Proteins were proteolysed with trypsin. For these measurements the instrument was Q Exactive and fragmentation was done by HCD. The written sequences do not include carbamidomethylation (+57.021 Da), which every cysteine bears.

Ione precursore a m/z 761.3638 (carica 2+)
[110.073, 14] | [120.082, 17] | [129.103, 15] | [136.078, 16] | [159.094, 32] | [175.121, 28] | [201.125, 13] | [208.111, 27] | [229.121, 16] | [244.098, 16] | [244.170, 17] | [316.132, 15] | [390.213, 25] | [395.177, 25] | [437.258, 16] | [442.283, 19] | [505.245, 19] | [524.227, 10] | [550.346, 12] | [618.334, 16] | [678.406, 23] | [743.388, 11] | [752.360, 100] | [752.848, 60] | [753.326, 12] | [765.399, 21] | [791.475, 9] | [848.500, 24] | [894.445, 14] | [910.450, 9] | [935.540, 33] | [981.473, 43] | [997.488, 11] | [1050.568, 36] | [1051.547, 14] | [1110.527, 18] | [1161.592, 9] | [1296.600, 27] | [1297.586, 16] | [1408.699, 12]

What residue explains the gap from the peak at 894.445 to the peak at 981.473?
Gap of 87.028 observed, consistent with residue mass 87.032 for serine (S).

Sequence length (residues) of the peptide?
The peptide is 12 residues long.

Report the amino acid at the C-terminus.
Arginine, i.e. R.

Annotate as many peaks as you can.
175.121: y1 +R, 390.213: y3 +SQ, 505.245: y4 +D, 618.334: y5 +I, 765.399: y6 +F, 894.445: y7 +E, 981.473: y8 +S, 1110.527: y9 +E, 1296.600: y10 +W, 208.111: b2-H2O, 395.177: b3-NH3, 524.227: b4-NH3, 752.360: p-H2O++, 752.848: p-NH3++, 201.125: int. ID-CO, 229.121: int. ID, 316.132: int. WE, 120.082: F immonium, 159.094: W immonium

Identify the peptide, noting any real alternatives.
QPWESEFIDSQR - very high

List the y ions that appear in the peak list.
y1, y3, y4, y5, y6, y7, y8, y9 and y10.

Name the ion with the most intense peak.
The annotation at m/z 752.360 is p-H2O++, which stands for the whole peptide after loss of water.